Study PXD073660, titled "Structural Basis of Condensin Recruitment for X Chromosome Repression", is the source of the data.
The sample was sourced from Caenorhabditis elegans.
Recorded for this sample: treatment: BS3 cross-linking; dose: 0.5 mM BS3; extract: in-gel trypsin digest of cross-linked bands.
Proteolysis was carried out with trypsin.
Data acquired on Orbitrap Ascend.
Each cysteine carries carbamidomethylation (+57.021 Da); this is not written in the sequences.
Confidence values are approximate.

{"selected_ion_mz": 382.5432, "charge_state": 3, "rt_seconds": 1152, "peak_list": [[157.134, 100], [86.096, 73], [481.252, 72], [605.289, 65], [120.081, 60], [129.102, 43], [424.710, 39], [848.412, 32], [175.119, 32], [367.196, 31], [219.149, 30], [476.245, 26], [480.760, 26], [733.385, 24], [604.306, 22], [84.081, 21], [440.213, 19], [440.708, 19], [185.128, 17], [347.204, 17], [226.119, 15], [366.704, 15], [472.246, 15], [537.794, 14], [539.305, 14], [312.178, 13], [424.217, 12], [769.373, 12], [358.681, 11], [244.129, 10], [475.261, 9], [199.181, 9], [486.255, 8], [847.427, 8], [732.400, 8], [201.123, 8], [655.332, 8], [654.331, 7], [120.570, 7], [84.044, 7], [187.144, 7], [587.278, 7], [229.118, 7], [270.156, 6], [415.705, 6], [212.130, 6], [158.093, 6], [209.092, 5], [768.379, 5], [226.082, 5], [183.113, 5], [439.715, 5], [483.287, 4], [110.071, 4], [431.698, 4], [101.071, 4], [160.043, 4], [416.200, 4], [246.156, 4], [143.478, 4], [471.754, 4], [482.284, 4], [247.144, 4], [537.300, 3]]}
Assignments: 175.119 = y1 +R | 246.156 = y2 +A | 347.204 = y3 +T | 476.245 = y4 +Q[Deamidated] | 605.289 = y5 +E | 733.385 = y6 +K | 367.196 = y6^2+ | 848.412 = y7 +D | 424.710 = y7^2+ | 481.252 = y8^2+ +L | 537.794 = y9^2+ +L | 185.128 = b2 +AL | 486.255 = b9^2+ | 158.093 = y1-NH3 | 587.278 = y5-H2O | 358.681 = y6-NH3^2+ | 415.705 = y7-H2O^2+ | 416.200 = y7-NH3^2+ | 472.246 = y8-H2O^2+ | 157.134 = a2 | 201.123 = internal LD-CO | 229.118 = internal LD | 244.129 = internal DK | 84.044 = immonium E-H2O | 84.081 = immonium K-NH3 | 86.096 = immonium L/I
Best match: ALLDKEQ[Deamidated]TAR - 98%
PTMs: deamidation on Q7
Molecular formula: C48H84N14O18
Calculated monoisotopic mass: 1144.6088 Da
Share of listed intensity explained: 60%
Cleavages seen: 9 of 9
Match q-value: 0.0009
Organism: Caenorhabditis elegans